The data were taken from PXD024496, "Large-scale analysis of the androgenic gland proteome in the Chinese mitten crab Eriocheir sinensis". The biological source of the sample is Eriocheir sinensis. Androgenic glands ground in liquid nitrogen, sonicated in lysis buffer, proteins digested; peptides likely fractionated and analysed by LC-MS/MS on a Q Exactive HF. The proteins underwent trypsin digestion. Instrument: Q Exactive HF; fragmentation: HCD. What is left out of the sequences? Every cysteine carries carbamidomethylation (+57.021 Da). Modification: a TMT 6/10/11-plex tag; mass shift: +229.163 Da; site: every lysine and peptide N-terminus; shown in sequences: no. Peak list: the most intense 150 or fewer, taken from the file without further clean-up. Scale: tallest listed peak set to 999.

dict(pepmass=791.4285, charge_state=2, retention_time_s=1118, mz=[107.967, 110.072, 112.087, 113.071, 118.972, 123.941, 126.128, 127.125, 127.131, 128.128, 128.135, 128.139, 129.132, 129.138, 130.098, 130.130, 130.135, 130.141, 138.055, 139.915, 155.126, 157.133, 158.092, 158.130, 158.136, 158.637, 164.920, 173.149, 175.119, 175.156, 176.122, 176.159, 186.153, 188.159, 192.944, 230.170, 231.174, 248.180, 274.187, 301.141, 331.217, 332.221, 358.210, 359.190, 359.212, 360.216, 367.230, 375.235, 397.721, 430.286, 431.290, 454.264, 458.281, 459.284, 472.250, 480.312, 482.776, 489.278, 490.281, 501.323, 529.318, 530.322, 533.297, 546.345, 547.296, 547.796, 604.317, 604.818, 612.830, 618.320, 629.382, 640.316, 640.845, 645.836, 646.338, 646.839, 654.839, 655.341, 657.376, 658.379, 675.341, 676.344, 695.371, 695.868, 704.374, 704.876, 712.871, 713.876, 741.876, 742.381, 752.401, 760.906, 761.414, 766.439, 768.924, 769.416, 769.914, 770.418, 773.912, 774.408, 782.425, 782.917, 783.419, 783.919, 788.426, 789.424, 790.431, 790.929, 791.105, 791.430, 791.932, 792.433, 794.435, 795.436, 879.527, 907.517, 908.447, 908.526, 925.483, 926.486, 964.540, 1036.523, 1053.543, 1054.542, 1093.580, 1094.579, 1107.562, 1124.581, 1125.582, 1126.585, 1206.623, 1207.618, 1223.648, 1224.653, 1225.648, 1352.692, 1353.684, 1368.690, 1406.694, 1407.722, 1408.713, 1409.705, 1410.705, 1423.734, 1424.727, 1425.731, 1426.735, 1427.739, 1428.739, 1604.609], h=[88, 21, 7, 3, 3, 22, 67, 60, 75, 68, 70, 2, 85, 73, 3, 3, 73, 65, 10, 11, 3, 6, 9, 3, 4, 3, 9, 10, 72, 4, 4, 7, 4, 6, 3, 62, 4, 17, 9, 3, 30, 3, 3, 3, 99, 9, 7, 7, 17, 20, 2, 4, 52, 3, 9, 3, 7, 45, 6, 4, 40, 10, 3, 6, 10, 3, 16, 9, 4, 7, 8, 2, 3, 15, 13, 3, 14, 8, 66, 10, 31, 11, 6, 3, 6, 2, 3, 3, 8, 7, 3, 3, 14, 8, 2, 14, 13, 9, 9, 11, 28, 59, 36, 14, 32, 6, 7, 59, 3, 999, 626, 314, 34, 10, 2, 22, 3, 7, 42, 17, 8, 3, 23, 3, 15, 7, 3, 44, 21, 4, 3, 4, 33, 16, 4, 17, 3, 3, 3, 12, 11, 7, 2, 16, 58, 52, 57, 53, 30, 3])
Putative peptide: EVAQHLGENTVR
ID confidence: secure, 99%
Chemical formula: C64[13C]4H113N20[15N]O22
Calculated monoisotopic mass: 1580.8474 Da
Share of listed intensity explained: 83%
Bond coverage: 11 of 11
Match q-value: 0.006
Protein match: ATP synthase subunit beta (ATPase, A0AAF0Z413)
Precursor neutral mass: 1580.842 Da
Termini: one end was not made by the enzyme
Residues whose order the peaks leave open: none
Identified fragments: [(110.072, "immonium H"), (112.087, "immonium R-17"), (126.128, "reporter ion"), (127.125, "reporter ion"), (127.131, "reporter ion"), (128.128, "reporter ion"), (128.135, "reporter ion"), (128.139, "reporter ion"), (129.132, "reporter ion"), (129.138, "reporter ion"), (130.130, "reporter ion"), (130.135, "reporter ion"), (130.141, "reporter ion"), (158.092, "y1-17"), (175.119, "y1"), (176.122, "y1 13C"), (230.170, "tag ion"), (231.174, "tag ion 13C"), (274.187, "y2"), (331.217, "a1"), (332.221, "a1 13C"), (358.210, "y3-17"), (359.212, "b1"), (360.216, "b1 13C"), (375.235, "y3"), (430.286, "a2"), (431.290, "a2 13C"), (454.264, "b6^2"), (458.281, "b2"), (459.284, "b2 13C"), (472.250, "y4-17"), (482.776, "b7^2"), (489.278, "y4"), (490.281, "y4 13C"), (501.323, "a3"), (529.318, "b3"), (530.322, "b3 13C"), (547.296, "b8^2"), (547.796, "b8^2 13C"), (604.317, "b9^2"), (604.818, "b9^2 13C"), (618.320, "y5"), (629.382, "a4"), (645.836, "b10-18^2"), (646.338, "b10-18^2 13C"), (646.839, "b10-18^2 13C2"), (654.839, "b10^2"), (655.341, "b10^2 13C"), (657.376, "b4"), (658.379, "b4 13C"), (675.341, "y6"), (676.344, "y6 13C"), (695.371, "b11-18^2"), (695.868, "b11-18^2 13C"), (704.374, "b11^2"), (704.876, "b11^2 13C"), (766.439, "a5"), (782.425, "prec-18^2"), (782.917, "prec-17^2"), (783.419, "prec-17^2 13C"), (783.919, "prec-17^2 13C2"), (788.426, "y7"), (789.424, "y7 13C"), (791.430, "prec^2"), (791.932, "prec^2 13C"), (792.433, "prec^2 13C2"), (794.435, "b5"), (795.436, "b5 13C"), (879.527, "a6"), (907.517, "b6"), (908.526, "b6 13C"), (925.483, "y8"), (926.486, "y8 13C"), (964.540, "b7"), (1036.523, "y9-17"), (1053.543, "y9"), (1054.542, "y9 13C"), (1093.580, "b8"), (1094.579, "b8 13C"), (1107.562, "y10-17"), (1124.581, "y10"), (1125.582, "y10 13C"), (1126.585, "y10 13C2"), (1206.623, "y11-17"), (1207.618, "b9"), (1223.648, "y11"), (1224.653, "y11 13C"), (1225.648, "y11 13C2")]